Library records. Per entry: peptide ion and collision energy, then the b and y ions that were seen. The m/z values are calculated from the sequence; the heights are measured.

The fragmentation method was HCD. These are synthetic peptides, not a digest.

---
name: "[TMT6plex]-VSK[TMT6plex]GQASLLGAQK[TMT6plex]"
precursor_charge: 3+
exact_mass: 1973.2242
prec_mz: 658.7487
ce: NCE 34
mzs: [252.671,329.239,376.276,387.268,415.779,416.271,479.808,504.334,515.326,558.843,575.371,615.385,632.393,671.927,700.437,735.956,745.477,773.529,779.988,799.985,823.504,830.550,858.561,945.593,958.609,1016.630,1029.646,1116.678,1144.689,1201.710,1229.762,1342.846,1399.867,1470.904,1646.000]
intensities: [0.01,0.22,0.40,0.07,0.06,0.08,0.37,0.24,0.39,1.00,0.19,0.47,0.75,0.23,0.24,0.09,0.37,0.05,0.03,0.05,0.14,0.04,0.10,0.15,0.09,0.10,0.06,0.11,0.03,0.11,0.06,0.04,0.03,0.03,0.03]
ann: ["y2++","b1","y1","b3++","b4++","b2","b5++","y2","b6++","b7++","y3","b8++","y4","b9++","b10++","b11++","y5","b3","y11++","b12++","y12++","b4","y6","y7","b5","y8","b6","b7","y9","y10","b8","b9","b10","b11","y12"]

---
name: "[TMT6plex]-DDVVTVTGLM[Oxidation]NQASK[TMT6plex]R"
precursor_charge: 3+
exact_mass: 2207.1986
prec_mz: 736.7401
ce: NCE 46
mzs: [175.119,266.692,345.197,345.727,409.756,460.224,466.777,532.377,559.292,619.409,658.361,690.446,759.409,818.505,858.477,932.547,959.525,1016.546,1017.551,1129.630]
intensities: [0.30,0.03,0.21,0.02,0.03,1.00,0.02,0.02,0.54,0.02,0.42,0.04,0.25,0.01,0.07,0.04,0.03,0.07,0.04,0.03]
ann: ["y1","y2++","b1","y4++","y5++","b2","y6++","y2","b3","y3","b4","y4","b5","y5","b6","y6","b7","b8","b15++","b9"]

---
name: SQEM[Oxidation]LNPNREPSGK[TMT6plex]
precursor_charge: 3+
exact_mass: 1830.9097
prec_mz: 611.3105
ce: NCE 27
mzs: [216.098,309.195,345.140,376.276,433.297,451.766,492.176,508.788,520.329,543.753,557.314,608.275,614.336,617.382,670.878,719.303,744.396,746.425,808.917,1215.542]
intensities: [0.22,0.17,0.07,0.01,0.05,0.05,0.07,0.02,0.05,0.05,1.00,0.09,0.43,0.26,0.26,0.08,0.20,0.03,0.48,0.03]
ann: ["b2","y4++","b3","y1","y2","y6++","b4","y7++","y3","b9++","y8++","b10++","y9++","y4","y10++","b6","y11++","y5","y12++","b10"]

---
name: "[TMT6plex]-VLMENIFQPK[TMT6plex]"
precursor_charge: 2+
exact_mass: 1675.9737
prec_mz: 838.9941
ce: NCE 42
mzs: [329.239,376.276,442.323,473.328,573.363,601.387,702.406,748.456,816.449,861.540,929.533,975.582,1076.601,1104.625,1204.660]
intensities: [0.59,0.21,0.44,1.00,0.22,0.05,0.27,0.07,0.47,0.02,0.17,0.02,0.08,0.01,0.04]
ann: ["b1","y1","b2","y2","b3","y3","b4","y4","b5","y5","b6","y6","b7","y7","b8"]